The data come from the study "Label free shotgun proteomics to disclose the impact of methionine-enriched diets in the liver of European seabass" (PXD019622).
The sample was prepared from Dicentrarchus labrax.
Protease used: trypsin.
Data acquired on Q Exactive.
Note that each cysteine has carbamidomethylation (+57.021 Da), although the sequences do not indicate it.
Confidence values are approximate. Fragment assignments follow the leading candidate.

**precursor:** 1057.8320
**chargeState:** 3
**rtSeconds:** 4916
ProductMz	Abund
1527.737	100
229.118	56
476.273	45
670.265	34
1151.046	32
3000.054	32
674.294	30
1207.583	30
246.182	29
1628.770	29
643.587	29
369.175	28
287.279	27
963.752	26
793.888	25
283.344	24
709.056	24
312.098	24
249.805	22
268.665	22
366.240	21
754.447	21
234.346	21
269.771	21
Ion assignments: y2 (246.182); y4 (476.273); y13 (1527.737); y14 (1628.770); b2 (229.118); b4-H2O (369.175); b7-H2O (670.265)
Sequences that fit:
1. EVASEGDALVAGGVCQTPSYLSCKSETEVK (60%)
Neutral mass: 3170.474 Da